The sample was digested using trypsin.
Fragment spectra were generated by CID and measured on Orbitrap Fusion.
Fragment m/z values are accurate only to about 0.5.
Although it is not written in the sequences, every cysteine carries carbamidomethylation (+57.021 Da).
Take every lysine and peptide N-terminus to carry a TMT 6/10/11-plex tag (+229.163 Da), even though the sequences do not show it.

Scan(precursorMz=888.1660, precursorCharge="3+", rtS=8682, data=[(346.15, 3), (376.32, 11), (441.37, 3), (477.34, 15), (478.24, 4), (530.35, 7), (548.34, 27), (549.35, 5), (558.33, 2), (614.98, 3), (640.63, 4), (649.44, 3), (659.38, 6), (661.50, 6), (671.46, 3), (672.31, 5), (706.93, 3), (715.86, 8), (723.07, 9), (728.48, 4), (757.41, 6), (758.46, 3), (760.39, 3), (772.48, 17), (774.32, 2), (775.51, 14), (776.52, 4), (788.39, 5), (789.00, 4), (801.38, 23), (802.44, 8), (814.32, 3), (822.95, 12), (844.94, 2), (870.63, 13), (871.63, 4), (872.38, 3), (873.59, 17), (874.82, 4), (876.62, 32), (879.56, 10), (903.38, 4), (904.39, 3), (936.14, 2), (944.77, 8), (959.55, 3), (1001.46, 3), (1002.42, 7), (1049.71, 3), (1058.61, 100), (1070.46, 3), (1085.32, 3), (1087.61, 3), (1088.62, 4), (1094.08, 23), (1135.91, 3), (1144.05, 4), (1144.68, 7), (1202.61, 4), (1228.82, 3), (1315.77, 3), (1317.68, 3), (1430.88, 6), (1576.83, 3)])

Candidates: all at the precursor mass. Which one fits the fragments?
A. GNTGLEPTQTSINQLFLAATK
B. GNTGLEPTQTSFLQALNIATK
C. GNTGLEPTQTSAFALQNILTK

Option B. b and y ions matched in the spectrum: 8 for A, 11 for B and 7 for C.

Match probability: 99%
Assignments: 376.32 y1+, 477.34 y2+, 478.24 y2+ M+1, 530.35 y3-H2O+, 548.34 y3+, 549.35 y3+ M+1, 614.98 b10++, 649.44 b11-H2O++, 661.50 y4+, 672.31 b5+, 723.07 b12-H2O++, 757.41 y5-H2O+, 775.51 y5+, 776.52 y5+ M+1, 788.39 b13++, 801.38 b6+, 802.44 b6+ M+1, 944.77 b16++, 959.55 y7+, 1001.46 b17++, 1087.61 y8+, 1094.08 b19++, 1144.05 b20++, 1315.77 b11+